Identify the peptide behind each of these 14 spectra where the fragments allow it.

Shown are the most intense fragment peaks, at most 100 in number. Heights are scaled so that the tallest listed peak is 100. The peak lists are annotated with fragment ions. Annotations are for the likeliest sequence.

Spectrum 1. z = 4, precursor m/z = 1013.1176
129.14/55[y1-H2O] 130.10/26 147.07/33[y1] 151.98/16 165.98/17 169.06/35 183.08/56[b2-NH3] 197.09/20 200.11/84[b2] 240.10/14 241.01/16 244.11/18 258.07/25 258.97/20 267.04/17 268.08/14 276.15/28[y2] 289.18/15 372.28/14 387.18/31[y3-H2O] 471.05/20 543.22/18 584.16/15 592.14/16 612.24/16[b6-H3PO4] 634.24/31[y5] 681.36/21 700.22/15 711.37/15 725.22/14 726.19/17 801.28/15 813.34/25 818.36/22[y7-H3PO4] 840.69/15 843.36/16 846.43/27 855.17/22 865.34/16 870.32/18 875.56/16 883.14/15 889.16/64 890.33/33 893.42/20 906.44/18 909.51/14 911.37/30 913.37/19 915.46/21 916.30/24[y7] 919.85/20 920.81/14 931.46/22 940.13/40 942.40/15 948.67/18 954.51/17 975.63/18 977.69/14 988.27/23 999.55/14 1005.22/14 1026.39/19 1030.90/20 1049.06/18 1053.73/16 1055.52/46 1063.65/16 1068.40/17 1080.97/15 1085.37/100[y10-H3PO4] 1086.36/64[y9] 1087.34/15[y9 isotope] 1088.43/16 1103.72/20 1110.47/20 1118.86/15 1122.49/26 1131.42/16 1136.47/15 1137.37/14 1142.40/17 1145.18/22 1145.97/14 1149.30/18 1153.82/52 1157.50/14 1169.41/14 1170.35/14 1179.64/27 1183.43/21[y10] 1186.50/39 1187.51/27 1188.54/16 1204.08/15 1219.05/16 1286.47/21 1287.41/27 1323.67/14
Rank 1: AQIS(ph)DDDRQQLS(ph)EEEKGNS(ph)DDEHPVAS(ph)DNDEEK
Probability correct: 0.99
Not ruled out: n/a
Formula: C147H233N45O81P4; Error: -0.8 ppm; Order not fixed by the main ion series: A1-Q2, I3-H23, V25-A26, S27-D28, N29-E31

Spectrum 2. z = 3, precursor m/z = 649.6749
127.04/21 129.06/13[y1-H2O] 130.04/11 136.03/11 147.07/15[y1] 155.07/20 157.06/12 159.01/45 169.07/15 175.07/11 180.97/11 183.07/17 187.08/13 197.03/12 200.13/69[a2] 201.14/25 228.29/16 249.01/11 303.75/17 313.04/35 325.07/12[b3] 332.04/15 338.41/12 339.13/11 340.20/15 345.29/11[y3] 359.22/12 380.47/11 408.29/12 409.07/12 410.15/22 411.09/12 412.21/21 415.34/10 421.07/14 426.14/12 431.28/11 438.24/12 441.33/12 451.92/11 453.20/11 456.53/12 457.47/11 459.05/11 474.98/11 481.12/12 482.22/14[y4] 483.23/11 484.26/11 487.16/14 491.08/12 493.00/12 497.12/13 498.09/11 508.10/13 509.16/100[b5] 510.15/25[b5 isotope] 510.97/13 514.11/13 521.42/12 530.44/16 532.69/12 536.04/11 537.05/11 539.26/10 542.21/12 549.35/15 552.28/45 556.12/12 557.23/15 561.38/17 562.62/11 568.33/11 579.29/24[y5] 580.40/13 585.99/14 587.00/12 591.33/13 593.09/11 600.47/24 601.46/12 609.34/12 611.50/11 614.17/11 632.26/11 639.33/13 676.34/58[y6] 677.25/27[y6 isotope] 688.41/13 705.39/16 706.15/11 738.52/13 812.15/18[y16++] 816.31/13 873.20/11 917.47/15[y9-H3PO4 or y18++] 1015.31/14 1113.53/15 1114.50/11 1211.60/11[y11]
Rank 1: NLPPSGAVPVTGT(ph)PPHVVK
Probability correct: 0.99
Not ruled out: n/a
Formula: C85H140N23O27P; Error: +0.1 ppm; Order not fixed by the main ion series: N1-P3, P4-S5, G6-V8, P9-T13

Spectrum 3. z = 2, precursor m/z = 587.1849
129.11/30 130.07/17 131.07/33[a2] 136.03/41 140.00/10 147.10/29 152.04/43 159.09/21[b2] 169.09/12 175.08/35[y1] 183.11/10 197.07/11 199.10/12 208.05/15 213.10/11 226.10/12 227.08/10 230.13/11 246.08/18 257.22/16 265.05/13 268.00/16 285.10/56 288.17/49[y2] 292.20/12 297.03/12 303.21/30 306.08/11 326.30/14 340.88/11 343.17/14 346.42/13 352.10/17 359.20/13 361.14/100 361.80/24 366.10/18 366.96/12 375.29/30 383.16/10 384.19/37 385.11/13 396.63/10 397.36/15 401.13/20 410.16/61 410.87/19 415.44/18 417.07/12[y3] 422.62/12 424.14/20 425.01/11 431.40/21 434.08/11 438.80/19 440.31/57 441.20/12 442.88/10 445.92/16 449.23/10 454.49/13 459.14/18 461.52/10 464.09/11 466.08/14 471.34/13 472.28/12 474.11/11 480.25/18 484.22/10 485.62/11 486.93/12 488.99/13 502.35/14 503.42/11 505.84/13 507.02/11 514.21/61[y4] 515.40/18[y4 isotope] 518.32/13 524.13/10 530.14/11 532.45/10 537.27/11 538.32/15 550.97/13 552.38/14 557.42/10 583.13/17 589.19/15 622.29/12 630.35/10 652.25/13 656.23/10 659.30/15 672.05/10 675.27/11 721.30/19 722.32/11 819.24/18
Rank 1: SAS(ph)S(ph)S(ph)PEIR
Probability correct: 0.85
Not ruled out: S(ph)ASS(ph)S(ph)PEIR [0.05]
Formula: C37H67N12O25P3; Error: -0.1 ppm; Order not fixed by the main ion series: S1-A2

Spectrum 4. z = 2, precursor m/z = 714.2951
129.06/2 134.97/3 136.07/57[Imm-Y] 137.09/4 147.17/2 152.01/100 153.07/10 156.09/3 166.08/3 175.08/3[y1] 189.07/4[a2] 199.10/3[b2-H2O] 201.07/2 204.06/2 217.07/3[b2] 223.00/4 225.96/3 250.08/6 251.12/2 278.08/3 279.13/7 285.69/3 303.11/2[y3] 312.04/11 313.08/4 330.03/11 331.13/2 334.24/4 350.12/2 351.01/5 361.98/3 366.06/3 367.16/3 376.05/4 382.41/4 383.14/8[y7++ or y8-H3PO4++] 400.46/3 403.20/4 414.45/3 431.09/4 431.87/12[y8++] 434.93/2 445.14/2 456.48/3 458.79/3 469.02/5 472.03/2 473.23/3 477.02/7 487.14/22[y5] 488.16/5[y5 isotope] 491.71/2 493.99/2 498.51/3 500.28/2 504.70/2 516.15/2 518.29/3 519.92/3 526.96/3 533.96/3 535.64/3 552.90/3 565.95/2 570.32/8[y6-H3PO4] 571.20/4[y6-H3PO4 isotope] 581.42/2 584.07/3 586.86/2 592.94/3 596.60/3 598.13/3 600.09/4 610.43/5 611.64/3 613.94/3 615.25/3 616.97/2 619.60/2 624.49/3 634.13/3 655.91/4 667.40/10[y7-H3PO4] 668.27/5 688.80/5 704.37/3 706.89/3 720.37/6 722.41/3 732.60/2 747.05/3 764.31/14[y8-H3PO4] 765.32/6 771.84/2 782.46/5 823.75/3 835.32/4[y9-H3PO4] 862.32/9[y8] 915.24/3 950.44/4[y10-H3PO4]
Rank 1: ESYDAPPT(ph)PSGAR
Probability correct: 0.95
Not ruled out: n/a
Formula: C57H87N16O25P; Error: -0.7 ppm; Order not fixed by the main ion series: E1-S2, Y3-A5, P6-T8, P9-S10, G11-A12

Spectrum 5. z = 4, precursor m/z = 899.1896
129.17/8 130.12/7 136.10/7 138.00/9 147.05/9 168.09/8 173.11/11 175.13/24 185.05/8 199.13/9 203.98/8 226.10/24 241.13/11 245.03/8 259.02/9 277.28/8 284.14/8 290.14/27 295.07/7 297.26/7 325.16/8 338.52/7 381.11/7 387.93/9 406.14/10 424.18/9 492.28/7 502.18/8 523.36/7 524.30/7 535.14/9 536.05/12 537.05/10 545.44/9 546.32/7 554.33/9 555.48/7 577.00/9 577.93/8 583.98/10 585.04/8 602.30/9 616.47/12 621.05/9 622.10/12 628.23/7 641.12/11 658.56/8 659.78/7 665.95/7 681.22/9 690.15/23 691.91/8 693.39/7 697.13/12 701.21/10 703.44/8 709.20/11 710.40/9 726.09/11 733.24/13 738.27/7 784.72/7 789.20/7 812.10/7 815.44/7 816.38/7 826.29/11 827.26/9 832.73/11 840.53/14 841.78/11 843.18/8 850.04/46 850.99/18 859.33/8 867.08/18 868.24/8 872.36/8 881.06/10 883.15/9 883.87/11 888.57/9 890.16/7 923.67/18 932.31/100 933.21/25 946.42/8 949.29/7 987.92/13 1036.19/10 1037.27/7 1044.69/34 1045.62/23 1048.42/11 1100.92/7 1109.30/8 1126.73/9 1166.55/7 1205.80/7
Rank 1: unknown

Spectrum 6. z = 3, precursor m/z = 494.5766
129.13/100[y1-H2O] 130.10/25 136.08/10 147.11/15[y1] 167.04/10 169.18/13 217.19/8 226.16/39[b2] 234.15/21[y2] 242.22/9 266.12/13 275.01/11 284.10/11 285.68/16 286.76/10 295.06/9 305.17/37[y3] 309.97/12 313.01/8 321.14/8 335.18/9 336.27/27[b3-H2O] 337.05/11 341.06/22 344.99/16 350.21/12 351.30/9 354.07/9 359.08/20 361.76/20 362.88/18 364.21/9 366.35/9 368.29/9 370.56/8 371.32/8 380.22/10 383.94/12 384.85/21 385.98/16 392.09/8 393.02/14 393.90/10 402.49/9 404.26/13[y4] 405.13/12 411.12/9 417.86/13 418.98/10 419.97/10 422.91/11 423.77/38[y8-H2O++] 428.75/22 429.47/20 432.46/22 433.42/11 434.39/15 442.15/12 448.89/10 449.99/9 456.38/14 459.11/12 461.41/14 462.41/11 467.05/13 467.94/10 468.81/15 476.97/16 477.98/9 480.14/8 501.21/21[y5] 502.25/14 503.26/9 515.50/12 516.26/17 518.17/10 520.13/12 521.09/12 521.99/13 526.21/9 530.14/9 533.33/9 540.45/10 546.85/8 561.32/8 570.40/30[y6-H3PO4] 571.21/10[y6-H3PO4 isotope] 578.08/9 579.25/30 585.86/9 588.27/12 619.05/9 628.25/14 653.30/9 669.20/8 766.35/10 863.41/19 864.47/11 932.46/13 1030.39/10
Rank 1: KPKPS(ph)PVS(ph)PVASK
Probability correct: 0.99
Not ruled out: n/a
Formula: C60H106N16O23P2; Error: -0.8 ppm; Order not fixed by the main ion series: K1-P2, K3-S8

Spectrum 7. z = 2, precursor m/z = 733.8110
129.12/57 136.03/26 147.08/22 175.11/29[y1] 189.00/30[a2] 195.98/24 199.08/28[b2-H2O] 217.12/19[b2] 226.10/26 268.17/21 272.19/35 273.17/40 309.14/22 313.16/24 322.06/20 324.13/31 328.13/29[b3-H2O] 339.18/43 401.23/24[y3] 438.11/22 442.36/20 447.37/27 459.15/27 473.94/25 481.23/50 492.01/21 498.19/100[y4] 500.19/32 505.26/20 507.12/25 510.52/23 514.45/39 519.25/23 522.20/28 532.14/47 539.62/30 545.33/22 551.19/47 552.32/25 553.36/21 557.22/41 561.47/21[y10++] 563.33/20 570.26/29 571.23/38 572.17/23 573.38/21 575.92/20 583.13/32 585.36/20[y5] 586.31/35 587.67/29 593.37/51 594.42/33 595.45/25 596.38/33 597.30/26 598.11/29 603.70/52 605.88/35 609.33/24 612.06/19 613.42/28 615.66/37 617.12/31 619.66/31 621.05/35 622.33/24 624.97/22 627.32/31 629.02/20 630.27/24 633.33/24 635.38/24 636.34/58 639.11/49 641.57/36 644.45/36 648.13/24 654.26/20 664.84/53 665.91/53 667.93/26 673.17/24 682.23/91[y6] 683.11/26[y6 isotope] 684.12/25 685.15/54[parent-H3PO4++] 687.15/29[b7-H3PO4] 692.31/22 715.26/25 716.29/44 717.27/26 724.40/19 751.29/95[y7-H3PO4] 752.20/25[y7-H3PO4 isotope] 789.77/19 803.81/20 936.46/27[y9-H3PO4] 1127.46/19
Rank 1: DTESGKS(ph)PSPPER
Probability correct: 0.90
Not ruled out: DTES(ph)GKSPSPPER [0.10]
Formula: C56H92N17O27P; Error: -0.8 ppm; Order not fixed by the main ion series: D1-T2, S4-S7, P11-E12

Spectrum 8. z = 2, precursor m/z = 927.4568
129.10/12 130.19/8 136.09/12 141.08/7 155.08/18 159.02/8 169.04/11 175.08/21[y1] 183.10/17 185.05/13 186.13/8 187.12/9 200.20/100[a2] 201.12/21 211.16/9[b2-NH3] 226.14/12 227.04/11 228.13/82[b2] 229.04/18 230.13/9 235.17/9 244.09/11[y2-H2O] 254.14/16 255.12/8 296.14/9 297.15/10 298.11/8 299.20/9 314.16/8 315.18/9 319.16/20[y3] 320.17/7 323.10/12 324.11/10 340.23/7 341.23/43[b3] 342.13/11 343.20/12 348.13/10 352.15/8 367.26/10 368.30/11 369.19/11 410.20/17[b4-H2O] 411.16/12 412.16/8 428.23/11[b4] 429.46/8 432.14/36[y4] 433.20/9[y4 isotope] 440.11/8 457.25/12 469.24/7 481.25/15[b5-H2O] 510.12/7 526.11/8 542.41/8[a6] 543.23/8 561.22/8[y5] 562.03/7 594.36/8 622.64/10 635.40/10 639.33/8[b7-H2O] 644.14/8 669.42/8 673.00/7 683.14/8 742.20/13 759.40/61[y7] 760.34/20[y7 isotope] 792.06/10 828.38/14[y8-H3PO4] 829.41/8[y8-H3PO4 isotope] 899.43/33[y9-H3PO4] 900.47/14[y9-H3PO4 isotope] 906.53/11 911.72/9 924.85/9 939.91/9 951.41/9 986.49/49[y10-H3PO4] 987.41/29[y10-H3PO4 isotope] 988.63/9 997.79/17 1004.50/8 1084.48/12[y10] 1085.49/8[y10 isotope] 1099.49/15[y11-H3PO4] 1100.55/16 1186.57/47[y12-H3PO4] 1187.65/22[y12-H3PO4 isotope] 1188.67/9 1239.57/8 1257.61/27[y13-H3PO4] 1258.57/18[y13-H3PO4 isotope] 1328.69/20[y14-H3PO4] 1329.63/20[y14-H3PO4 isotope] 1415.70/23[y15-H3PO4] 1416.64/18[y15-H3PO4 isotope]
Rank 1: NIISAASLSAS(ph)PTELGSR
Probability correct: 0.90
Not ruled out: NIISAASLS(ph)ASPTELGSR [0.05]
Formula: C74H129N22O31P; Error: +3.2 ppm; Order not fixed by the main ion series: N1-I2, A5-L8, S9-S11, P12-T13, G16-S17

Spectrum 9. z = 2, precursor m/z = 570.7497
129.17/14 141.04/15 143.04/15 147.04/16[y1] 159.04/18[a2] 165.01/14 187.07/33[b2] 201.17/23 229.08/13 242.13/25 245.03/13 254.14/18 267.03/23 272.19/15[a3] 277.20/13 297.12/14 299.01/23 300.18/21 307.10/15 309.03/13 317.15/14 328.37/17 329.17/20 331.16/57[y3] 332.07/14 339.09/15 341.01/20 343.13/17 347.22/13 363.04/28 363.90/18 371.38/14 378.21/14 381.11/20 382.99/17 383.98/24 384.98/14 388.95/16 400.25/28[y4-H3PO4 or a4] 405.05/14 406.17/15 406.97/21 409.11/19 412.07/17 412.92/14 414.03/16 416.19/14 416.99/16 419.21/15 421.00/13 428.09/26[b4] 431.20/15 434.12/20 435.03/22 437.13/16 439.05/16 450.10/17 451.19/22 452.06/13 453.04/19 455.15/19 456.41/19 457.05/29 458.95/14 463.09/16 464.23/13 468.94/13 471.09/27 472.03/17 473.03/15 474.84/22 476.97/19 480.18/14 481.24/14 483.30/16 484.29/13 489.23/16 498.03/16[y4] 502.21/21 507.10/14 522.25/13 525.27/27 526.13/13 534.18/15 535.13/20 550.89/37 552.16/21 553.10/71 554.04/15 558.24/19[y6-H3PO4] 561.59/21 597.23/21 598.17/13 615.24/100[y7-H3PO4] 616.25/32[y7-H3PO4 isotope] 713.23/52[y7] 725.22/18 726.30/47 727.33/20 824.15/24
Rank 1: ADLQGSAS(ph)PSK
Probability correct: 0.95
Not ruled out: n/a
Formula: C43H74N13O21P; Error: -1.0 ppm; Order not fixed by the main ion series: A1-D2, L3-Q4, G5-A7, P9-S10

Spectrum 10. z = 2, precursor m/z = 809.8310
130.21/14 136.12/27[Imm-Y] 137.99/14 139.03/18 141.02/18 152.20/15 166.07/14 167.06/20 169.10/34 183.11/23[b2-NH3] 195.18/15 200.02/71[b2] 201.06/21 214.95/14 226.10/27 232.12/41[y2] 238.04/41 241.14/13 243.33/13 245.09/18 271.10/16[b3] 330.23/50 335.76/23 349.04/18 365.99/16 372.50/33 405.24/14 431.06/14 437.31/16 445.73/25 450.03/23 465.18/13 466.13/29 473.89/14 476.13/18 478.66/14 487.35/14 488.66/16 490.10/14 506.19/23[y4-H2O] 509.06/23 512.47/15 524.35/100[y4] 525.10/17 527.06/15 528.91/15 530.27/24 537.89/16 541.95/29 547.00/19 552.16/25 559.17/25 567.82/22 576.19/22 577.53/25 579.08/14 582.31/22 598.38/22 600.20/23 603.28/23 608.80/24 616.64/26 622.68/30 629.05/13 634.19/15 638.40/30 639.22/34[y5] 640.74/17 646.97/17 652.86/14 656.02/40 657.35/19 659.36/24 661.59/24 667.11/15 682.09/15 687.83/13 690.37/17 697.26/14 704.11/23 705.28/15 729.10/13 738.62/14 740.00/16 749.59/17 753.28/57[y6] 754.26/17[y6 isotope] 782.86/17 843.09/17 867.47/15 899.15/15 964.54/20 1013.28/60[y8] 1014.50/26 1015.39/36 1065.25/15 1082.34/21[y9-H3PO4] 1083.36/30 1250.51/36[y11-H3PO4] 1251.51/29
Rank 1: AQAPAS(ph)PYNDYEGR
Probability correct: 0.99
Not ruled out: n/a
Formula: C66H96N19O27P; Error: +0.9 ppm; Order not fixed by the main ion series: A1-Q2, P4-S6, P7-Y8, Y11-E12, G13-R14

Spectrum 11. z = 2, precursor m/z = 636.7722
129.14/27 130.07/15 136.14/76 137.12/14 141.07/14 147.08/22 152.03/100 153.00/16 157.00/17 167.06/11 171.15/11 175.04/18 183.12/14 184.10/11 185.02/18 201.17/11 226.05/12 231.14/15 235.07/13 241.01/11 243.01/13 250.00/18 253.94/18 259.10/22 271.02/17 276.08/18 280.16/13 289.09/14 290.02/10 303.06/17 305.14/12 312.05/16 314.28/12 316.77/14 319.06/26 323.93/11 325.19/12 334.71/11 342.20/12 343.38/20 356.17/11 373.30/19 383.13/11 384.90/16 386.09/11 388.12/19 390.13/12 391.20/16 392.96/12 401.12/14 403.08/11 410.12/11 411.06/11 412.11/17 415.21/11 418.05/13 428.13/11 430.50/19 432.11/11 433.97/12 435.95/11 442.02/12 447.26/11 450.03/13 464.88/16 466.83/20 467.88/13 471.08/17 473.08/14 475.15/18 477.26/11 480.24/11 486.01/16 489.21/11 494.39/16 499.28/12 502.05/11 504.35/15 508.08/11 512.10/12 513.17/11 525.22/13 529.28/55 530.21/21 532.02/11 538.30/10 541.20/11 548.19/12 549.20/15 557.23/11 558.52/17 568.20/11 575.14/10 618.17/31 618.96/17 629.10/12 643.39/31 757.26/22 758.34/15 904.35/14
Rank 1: none found

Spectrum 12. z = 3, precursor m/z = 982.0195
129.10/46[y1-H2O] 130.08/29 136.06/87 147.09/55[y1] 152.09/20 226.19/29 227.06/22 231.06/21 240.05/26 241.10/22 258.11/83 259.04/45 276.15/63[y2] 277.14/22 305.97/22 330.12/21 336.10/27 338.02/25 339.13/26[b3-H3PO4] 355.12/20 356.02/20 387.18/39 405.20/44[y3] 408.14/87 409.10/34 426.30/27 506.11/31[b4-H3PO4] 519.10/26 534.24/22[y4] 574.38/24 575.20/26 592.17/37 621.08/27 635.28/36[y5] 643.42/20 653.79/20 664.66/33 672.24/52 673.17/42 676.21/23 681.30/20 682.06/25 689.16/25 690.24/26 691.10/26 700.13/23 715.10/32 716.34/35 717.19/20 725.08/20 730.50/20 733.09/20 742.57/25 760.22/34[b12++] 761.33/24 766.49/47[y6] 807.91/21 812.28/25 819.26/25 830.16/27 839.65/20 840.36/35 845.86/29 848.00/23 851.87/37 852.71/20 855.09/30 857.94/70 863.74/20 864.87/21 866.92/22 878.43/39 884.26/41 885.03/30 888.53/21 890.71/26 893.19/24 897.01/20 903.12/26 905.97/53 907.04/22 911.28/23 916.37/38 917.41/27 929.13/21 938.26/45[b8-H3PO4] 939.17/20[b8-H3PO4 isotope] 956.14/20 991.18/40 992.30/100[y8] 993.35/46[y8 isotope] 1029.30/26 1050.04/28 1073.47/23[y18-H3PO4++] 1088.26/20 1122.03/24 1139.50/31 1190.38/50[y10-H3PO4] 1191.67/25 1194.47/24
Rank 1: VT(ph)RS(ph)PS(ph)PAPQEEHS(ph)EPEMTEEEK
Probability correct: 0.99
Not ruled out: n/a
Formula: C108H174N30O56P4S; Error: +0.2 ppm; Order not fixed by the main ion series: V1-E12, H13-E15, P16-E17

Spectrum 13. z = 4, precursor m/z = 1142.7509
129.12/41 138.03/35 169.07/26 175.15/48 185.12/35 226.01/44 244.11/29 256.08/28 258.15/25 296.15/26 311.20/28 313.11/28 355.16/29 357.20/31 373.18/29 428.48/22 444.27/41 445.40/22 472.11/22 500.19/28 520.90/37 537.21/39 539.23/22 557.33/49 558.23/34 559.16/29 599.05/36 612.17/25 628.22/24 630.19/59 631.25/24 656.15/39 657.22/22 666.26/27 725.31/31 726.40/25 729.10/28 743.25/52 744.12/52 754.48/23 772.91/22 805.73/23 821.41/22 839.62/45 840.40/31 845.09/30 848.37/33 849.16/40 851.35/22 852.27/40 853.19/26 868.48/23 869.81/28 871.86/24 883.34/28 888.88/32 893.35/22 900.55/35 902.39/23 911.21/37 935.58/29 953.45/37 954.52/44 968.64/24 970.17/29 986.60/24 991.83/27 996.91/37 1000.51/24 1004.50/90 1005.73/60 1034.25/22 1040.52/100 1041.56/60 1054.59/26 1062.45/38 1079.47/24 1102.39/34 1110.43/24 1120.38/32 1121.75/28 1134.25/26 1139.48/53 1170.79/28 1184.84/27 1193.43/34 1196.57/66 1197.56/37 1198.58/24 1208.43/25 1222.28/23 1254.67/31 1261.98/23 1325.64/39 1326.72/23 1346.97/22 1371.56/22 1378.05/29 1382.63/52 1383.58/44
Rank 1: not identified

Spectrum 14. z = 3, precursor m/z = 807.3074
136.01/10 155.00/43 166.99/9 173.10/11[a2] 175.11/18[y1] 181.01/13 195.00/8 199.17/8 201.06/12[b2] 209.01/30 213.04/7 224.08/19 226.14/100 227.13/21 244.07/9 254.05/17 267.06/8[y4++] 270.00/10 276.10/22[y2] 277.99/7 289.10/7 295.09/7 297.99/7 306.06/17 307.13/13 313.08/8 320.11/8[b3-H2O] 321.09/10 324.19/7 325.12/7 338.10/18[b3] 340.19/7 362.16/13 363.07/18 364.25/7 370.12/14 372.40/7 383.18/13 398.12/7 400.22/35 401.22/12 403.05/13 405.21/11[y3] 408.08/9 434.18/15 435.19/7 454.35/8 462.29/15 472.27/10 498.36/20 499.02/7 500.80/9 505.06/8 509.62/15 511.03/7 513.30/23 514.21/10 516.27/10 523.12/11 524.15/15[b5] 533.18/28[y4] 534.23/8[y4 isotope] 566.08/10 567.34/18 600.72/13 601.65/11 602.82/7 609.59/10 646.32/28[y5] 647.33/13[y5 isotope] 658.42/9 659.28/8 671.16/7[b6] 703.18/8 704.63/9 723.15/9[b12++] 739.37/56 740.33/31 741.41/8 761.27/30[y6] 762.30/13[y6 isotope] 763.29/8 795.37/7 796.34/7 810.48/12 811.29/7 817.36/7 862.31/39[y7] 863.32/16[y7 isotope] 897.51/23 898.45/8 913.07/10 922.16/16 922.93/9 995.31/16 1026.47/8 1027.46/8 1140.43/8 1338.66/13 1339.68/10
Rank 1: SLHGEFSAS(ph)DS(ph)S(ph)LTDIQETR
Probability correct: 0.50
Not ruled out: SLHGEFS(ph)ASDS(ph)S(ph)LTDIQETR [0.20]; SLHGEFS(ph)AS(ph)DSS(ph)LTDIQETR [0.10]; SLHGEFS(ph)AS(ph)DS(ph)SLTDIQETR [0.10]

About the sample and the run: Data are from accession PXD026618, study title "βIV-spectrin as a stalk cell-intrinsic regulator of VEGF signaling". Origin (species): Mus musculus. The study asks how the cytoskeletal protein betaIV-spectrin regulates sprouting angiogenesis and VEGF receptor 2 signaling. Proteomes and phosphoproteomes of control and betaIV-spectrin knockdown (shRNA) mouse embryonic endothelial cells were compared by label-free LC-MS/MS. MS instrument: Orbitrap Fusion Lumos. Fragment tolerance: 0.5 m/z.